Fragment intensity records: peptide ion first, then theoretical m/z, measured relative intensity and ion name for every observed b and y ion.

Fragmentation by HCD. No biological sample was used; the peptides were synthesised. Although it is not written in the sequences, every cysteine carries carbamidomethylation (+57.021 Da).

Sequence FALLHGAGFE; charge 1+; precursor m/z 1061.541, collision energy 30
pico 219.113 intens. 270 b2
pico 332.197 intens. 510 b3
pico 582.340 intens. 690 b5
pico 617.268 intens. 1000 y6
pico 639.361 intens. 360 b6
pico 710.398 intens. 440 b7
pico 730.352 intens. 260 y7
pico 767.420 intens. 270 b8
pico 914.473 intens. 220 y9

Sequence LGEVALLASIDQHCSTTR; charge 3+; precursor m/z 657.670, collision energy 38
pico 171.113 intens. 950 b2
pico 175.119 intens. 220 y1
pico 276.167 intens. 100 y2
pico 300.155 intens. 1000 b3
pico 377.214 intens. 100 y3
pico 381.172 intens. 160 y6^2+
pico 399.224 intens. 80 b4
pico 445.201 intens. 50 y7^2+
pico 464.246 intens. 330 y4
pico 470.261 intens. 170 b5
pico 502.714 intens. 220 y8^2+
pico 559.256 intens. 130 y9^2+
pico 583.345 intens. 50 b6
pico 602.772 intens. 280 y10^2+
pico 624.277 intens. 720 y5
pico 638.291 intens. 280 y11^2+
pico 694.833 intens. 150 y12^2+
pico 751.375 intens. 50 y13^2+
pico 761.336 intens. 660 y6
pico 889.394 intens. 750 y7
pico 1004.421 intens. 750 y8
pico 1117.505 intens. 230 y9
pico 1204.537 intens. 510 y10
pico 1275.575 intens. 490 y11
pico 1388.659 intens. 160 y12

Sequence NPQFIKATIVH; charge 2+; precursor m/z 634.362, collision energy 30
pico 156.077 intens. 1000 y1
pico 212.103 intens. 70 b2
pico 255.145 intens. 240 y2
pico 340.162 intens. 180 b3
pico 368.229 intens. 50 y3
pico 469.277 intens. 60 y4
pico 487.230 intens. 120 b4
pico 528.814 intens. 110 y9^2+
pico 540.314 intens. 120 y5
pico 577.340 intens. 600 y10^2+
pico 600.314 intens. 110 b5
pico 668.409 intens. 150 y6
pico 781.493 intens. 140 y7
pico 799.446 intens. 30 b7
pico 900.494 intens. 70 b8
pico 928.561 intens. 200 y8
pico 1013.578 intens. 50 b9
pico 1056.620 intens. 50 y9
pico 1112.646 intens. 120 b10

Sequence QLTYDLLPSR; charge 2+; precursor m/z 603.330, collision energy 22
pico 175.119 intens. 20 y1
pico 242.150 intens. 300 b2
pico 262.151 intens. 20 y2
pico 343.198 intens. 80 b3
pico 359.204 intens. 1000 y3
pico 432.235 intens. 50 y7^2+
pico 472.288 intens. 350 y4
pico 482.759 intens. 60 y8^2+
pico 506.261 intens. 20 b4
pico 585.372 intens. 200 y5
pico 621.288 intens. 30 b5
pico 700.399 intens. 360 y6
pico 734.372 intens. 40 b6
pico 847.456 intens. 60 b7
pico 863.462 intens. 240 y7
pico 964.510 intens. 530 y8
pico 1077.594 intens. 20 y9

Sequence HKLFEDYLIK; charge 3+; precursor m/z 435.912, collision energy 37
pico 147.113 intens. 1000 y1
pico 187.144 intens. 20 y3^2+
pico 260.197 intens. 640 y2
pico 266.161 intens. 480 b2
pico 268.676 intens. 10 y4^2+
pico 328.182 intens. 70 b5^2+
pico 373.281 intens. 250 y3
pico 379.245 intens. 240 b3
pico 385.695 intens. 250 b6^2+
pico 467.227 intens. 80 b7^2+
pico 526.314 intens. 80 b4
pico 536.344 intens. 120 y4
pico 651.371 intens. 100 y5
pico 655.356 intens. 150 b5
pico 770.383 intens. 220 b6
pico 780.414 intens. 50 y6
pico 933.446 intens. 200 b7
pico 1046.531 intens. 30 b8

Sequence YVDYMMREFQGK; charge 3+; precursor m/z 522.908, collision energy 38
pico 147.113 intens. 510 y1
pico 204.134 intens. 1000 y2
pico 263.139 intens. 210 b2
pico 332.193 intens. 130 y3
pico 378.166 intens. 180 b3
pico 448.226 intens. 120 y7^2+
pico 479.261 intens. 120 y4
pico 513.747 intens. 250 y8^2+
pico 595.278 intens. 560 y9^2+
pico 608.304 intens. 90 y5
pico 652.792 intens. 670 y10^2+
pico 702.326 intens. 260 y11^2+
pico 764.405 intens. 220 y6
pico 895.445 intens. 550 y7
pico 959.411 intens. 60 b7
pico 1026.486 intens. 630 y8
pico 1189.549 intens. 140 y9
pico 1304.576 intens. 130 y10